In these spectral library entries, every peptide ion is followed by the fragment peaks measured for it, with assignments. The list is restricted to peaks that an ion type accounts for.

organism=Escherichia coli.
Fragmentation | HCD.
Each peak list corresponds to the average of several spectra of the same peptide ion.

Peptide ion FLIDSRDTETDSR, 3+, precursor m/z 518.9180
```
120.081=100 <Imm-F>;
158.092=6 <y1-NH3+>;
175.119=17 <y1+>;
233.165=64 <a2+>;
261.159=18 <b2+>;
262.151=96 <y2+>;
533.742=48 <y9++>;
591.255=12 <y10++>;
647.796=31 <y11++>;
704.340=10 <y12++>
```
How sure: 99%

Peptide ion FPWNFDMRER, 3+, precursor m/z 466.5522
```
120.082=95 <Imm-F>;
159.093=18 <Imm-W>;
175.120=21 <y1+>;
217.135=12 <a2+>;
245.130=6 <b2+>;
256.146=12 <int(PW-CO)>;
284.141=12 <int(PW)>;
296.157=100 <y4++>;
417.532=25 <y9+++>;
427.206=5 <y6++>;
484.228=36 <y7++>;
568.754=7 <y8-NH3++>;
577.268=86 <y8++>;
591.309=6 <y4+>;
625.794=38 <y9++>;
660.281=9 <int(PWNFD)>
```
How sure: 99%

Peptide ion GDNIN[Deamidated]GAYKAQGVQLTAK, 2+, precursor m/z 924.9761
```
129.102=47 <y1-H2O+>;
130.086=14 <y1-NH3+>;
136.076=13 <Imm-Y>;
147.113=34 <y1+>;
200.140=21 <y2-H2O+>;
218.150=44 <y2+>;
259.104=13 <a3+>;
287.099=91 <b3+>;
319.198=62 <y3+>;
372.188=48 <a4+>;
400.184=24 <b4+>;
432.282=33 <y4+>;
560.341=33 <y5+>;
626.244=18 <b7-NH3+>;
643.269=19 <b7+>;
667.875=100 <y13++>;
716.431=42 <y7+>;
725.391=78 <y14++>;
781.932=22 <y15++>;
789.309=12 <b8-NH3+>;
806.333=14 <b8+>;
827.467=14 <y8-NH3+>;
838.952=50 <y16++>;
844.488=29 <y8+>;
915.527=80 <y9+>;
915.972=43 <precursor-H2O++>;
916.483=71 <precursor-H2O++ iso1>;
1005.463=17 <b10+>;
1043.620=48 <y10+>;
1133.524=17 <b11+>;
1206.684=43 <y11+>;
1277.722=16 <y12+>;
1289.615=16 <b13+>;
1334.745=30 <y13+>;
1449.770=69 <y14+>
```
How sure: 99%

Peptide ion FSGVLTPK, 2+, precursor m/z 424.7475
```
120.081=100 <Imm-F>;
129.102=9 <y1-H2O+>;
130.086=4 <y1-NH3+>;
147.113=9 <y1+>;
197.129=2 <int(LT-H2O)>;
207.113=25 <a2+>;
215.139=3 <int(LT)>;
217.097=2 <b2-H2O+>;
226.155=6 <y2-H2O+>;
235.108=7 <b2+>;
244.129=4 <int(SGV)>;
244.165=41 <y2+>;
270.181=3 <y5-H2O++>;
274.118=4 <b3-H2O+>;
345.213=7 <y3+>;
371.229=2 <int(GVLT)>;
440.287=3 <y4-H2O+>;
458.298=2 <y4+>;
557.367=1 <y5+>;
596.377=2 <y6-H2O+>;
614.387=9 <y6+>;
683.409=3 <y7-H2O+>;
701.419=9 <y7+>
```
How sure: 99%

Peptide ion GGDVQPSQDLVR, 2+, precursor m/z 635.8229
```
158.092=6 <y1-NH3+>;
175.119=19 <y1+>;
200.139=6 <int(VQ-CO)>;
228.134=15 <int(VQ)>;
230.077=27 <b3+>;
272.125=6 <int(GDV)>;
301.150=23 <a4+>;
329.146=14 <b4+>;
387.272=5 <y3+>;
407.724=7 <y7++>;
462.746=9 <y8-H2O++>;
717.392=3 <y6+>;
814.440=100 <y7+>;
925.473=9 <y8-NH3+>;
942.497=10 <y8+>
```
How sure: 99%